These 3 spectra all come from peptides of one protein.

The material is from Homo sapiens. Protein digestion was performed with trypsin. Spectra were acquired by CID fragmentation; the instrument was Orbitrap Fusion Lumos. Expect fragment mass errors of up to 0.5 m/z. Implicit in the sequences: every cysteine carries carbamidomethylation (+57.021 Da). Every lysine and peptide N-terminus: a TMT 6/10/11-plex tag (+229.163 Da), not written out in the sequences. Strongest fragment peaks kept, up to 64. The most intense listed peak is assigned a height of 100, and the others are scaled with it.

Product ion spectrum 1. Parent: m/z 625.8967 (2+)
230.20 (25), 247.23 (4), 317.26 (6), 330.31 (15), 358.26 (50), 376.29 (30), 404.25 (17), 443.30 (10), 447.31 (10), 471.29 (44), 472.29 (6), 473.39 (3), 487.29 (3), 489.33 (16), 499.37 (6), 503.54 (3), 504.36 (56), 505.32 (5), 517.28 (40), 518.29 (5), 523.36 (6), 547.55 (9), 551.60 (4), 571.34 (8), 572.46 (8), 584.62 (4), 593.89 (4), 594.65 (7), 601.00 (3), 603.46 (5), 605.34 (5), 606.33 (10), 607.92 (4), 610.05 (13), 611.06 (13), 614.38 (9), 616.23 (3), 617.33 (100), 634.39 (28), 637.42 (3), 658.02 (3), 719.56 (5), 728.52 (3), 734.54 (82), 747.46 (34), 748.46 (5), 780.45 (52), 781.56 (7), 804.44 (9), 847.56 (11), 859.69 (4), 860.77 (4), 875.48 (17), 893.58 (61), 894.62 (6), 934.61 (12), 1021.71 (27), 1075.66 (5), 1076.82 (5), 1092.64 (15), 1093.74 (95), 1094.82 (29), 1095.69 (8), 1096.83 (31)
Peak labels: 330.31 [a1], 358.26 [b1], 376.29 [y1], 443.30 [a2], 447.31 [y2], 471.29 [b2], 472.29 [b2 13C], 487.29 [y3-NH3], 504.36 [y3], 505.32 [y3 13C], 606.33 [a3], 634.39 [b3], 719.56 [a4], 747.46 [b4], 748.46 [b4 13C], 780.45 [y5], 781.56 [y5 13C], 804.44 [b5], 847.56 [a6], 875.48 [b6], 893.58 [y6], 894.62 [y6 13C]
Interpretation: QLYLGAK
How sure: near certain

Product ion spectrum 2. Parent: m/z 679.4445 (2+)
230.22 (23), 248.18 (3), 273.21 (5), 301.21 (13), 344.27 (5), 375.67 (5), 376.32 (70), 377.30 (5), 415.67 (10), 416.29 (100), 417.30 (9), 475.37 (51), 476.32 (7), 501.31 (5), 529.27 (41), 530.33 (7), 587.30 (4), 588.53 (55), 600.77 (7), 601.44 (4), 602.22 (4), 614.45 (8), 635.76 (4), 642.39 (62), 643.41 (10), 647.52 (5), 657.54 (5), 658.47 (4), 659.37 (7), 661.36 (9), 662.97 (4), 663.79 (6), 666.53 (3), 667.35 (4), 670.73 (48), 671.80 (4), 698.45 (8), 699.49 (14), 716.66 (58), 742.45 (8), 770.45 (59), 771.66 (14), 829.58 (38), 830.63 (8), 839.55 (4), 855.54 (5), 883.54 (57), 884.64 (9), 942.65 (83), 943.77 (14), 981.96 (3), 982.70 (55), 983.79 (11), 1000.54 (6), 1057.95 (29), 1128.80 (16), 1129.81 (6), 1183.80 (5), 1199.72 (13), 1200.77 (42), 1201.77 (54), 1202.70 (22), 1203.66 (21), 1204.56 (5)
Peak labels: 273.21 [a1], 301.21 [b1], 376.32 [y1], 377.30 [y1 13C], 415.67 [y5++], 416.29 [b2], 417.30 [b2 13C], 475.37 [y2], 476.32 [y2 13C], 501.31 [a3], 529.27 [b3], 530.33 [b3 13C], 588.53 [y3], 614.45 [a4], 642.39 [b4], 643.41 [b4 13C], 670.73 [precursor-H2O++], 698.45 [y4-H2O], 699.49 [y4-NH3], 716.66 [y4], 742.45 [a5], 770.45 [b5], 829.58 [y5], 830.63 [y5 13C], 855.54 [a6], 883.54 [b6], 884.64 [b6 13C], 942.65 [y6], 943.77 [y6 13C], 982.70 [b7], 983.79 [b7 13C]
Interpretation: ADLLQLVK
How sure: near certain

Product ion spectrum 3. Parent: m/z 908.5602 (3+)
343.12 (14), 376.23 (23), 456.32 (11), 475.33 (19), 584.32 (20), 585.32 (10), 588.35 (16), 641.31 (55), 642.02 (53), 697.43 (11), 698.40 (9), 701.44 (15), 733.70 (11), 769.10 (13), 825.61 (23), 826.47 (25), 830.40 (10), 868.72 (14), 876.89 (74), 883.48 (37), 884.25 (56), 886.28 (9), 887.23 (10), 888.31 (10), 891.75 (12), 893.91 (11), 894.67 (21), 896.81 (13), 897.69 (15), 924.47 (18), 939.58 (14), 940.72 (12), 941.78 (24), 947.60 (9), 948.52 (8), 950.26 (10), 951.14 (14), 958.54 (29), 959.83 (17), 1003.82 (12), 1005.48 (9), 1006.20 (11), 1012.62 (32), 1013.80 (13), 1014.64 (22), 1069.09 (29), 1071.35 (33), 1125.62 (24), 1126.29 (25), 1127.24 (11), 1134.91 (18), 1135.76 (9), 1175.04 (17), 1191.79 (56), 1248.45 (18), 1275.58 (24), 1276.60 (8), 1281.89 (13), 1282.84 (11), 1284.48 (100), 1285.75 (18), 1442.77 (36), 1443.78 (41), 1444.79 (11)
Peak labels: 343.12 [b1], 376.23 [y1], 456.32 [b2], 475.33 [y2], 584.32 [b3], 585.32 [b3 13C], 588.35 [y3], 641.31 [b7++], 697.43 [b4], 701.44 [y4], 733.70 [b9++], 769.10 [b10++], 826.47 [b11++], 830.40 [y5], 883.48 [b12++], 924.47 [b6], 947.60 [b13++], 950.26 [y13++], 958.54 [y6], 1069.09 [b15++], 1125.62 [b16++ or y16-H2O++], 1134.91 [y16++], 1281.89 [b7], 1282.84 [b7 13C], 1442.77 [y11]
Interpretation: ILQLQVKPSANDQELLVK
How sure: near certain

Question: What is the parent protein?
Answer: BPI fold-containing family B member 1 (BPIFB1, Q8TDL5).

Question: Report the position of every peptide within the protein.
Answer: ILQLQVKPSANDQELLVK (94-111), ADLLQLVK (213-220), QLYLGAK (245-251).

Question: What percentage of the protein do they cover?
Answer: Residue count: 33 covered of 484 total (7%).